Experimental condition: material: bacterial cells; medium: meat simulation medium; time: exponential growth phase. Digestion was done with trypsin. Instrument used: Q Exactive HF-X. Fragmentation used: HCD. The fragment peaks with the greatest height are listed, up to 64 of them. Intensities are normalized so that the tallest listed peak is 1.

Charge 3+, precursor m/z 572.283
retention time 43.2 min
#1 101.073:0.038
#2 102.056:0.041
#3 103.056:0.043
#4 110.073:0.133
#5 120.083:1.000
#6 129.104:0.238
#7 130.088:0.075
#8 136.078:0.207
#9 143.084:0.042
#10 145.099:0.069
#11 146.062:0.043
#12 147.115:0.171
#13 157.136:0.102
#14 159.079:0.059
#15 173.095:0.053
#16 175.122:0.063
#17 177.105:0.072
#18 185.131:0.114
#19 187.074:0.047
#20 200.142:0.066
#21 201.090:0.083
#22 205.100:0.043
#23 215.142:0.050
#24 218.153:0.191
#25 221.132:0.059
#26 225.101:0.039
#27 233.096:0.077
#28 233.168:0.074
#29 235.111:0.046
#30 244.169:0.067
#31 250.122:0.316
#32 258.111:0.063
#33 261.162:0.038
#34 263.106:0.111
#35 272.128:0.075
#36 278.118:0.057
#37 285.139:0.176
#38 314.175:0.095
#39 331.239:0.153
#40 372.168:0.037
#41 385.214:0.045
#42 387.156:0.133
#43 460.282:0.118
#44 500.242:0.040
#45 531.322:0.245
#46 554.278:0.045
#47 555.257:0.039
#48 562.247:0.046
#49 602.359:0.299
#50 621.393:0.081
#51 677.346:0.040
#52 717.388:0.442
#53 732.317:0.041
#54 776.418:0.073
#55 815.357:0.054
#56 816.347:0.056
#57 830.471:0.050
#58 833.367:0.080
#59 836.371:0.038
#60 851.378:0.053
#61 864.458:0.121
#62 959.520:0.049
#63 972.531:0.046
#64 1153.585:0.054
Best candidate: NYFHSTTFDAAEIAK
Confidence: 0.99
Other contenders: none
PTMs: none
Elemental formula: C78H111N19O25
Monoisotopic mass: 1713.7999 Da
Explained intensity: 80%
Bonds covered: 10 of 14
From protein: Ribonuclease Z (rnz, A0A2R8A0D5)
Position in protein: 245-259
Taxon: Carnobacterium divergens
Neutral mass: 1713.827 Da
Marked peaks: 147.115 is y1; 218.153 is y2; 331.239 is y3; 460.282 is y4; 531.322 is y5; 602.359 is y6; 717.388 is y7; 864.458 is y8; 1153.585 is y11; 278.118 is b2; 562.247 is b4; 851.378 is b7; 129.104 is y1-H2O; 130.088 is y1-NH3; 200.142 is y2-H2O; 732.317 is b6-H2O; 833.367 is b7-H2O; 250.122 is a2; 143.084 is internal AA; 157.136 is internal IA-CO; 159.079 is internal DA-CO; 173.095 is internal AE-CO; 185.131 is internal IA; 187.074 is internal DA; 201.090 is internal AE; 225.101 is internal HS; 235.111 is internal FD-CO; 258.111 is internal DAA; 263.106 is internal FD; 272.128 is internal AAE; 285.139 is internal FH; 314.175 is internal AEI; 385.214 is internal AAEI; 387.156 is internal DAAE; 102.056 is Imm-E; 110.073 is Imm-H; 120.083 is Imm-F; 136.078 is Imm-Y